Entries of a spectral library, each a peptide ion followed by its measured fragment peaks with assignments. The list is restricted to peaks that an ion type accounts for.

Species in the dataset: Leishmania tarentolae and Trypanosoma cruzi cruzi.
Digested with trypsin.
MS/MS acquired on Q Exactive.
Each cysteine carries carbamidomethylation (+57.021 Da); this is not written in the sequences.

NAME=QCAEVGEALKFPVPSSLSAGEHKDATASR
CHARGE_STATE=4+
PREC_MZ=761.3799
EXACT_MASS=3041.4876
|Mass|RA (%)|Ion|
|-----|-----|-----|
|242.186|2.8|int. LK|
|245.127|2.6|y2-NH3|
|258.109|4.7|int. GEA|
|272.070|5.7|b2-NH3|
|272.124|2.2|int. PSS|
|289.096|3.8|b2|
|343.106|10.4|b3-NH3|
|371.194|2.3|int. GEAL|
|443.229|3.4|y8^2+|
|472.149|9.9|b4-NH3|
|505.274|4.7|y5|
|538.599|8.8|y16^3+|
|571.217|6.1|b5-NH3|
|608.293|9.4|b11-H2O^2+|
|615.295|3.0|y12^2+|
|620.300|5.8|y6|
|653.003|3.0|y19^3+|
|695.692|3.3|y20^3+|
|715.351|6.9|b13^2+|
|748.392|5.6|y7|
|756.299|2.9|b7-H2O|
|756.887|9.4|precursor-H2O^4+|
|757.128|15.3|precursor-NH3^4+|
|757.280|2.3|b7-NH3|
|758.876|8.2|y15^2+|
|798.395|6.1|b15-H2O^2+|
|807.398|100.0|b15^2+|
|819.089|10.3|y24^3+|
|827.329|7.1|b8-H2O|
|852.115|5.9|y25^3+|
|856.928|9.5|y17^2+|
|885.454|4.7|y8|
|895.127|3.1|y26^3+|
|895.463|6.0|y26^3+ iso1|
|905.459|42.2|y18^2+|
|918.806|5.8|y27^3+|
|919.143|10.7|y27^3+ iso1|
|940.421|7.9|b9-H2O|
|972.160|2.6|y28^3+|
|978.992|24.3|y19^2+|
|1043.043|4.4|y20^2+|
|1068.523|2.9|b10-H2O|
|1071.524|6.3|y10|
|1142.570|4.4|y11|
|1216.566|8.4|b11-NH3|
|1229.585|7.0|y12|
|1412.700|2.8|b13-NH3|
|1613.794|5.4|b15|
$$$$
Assignment confidence: near certain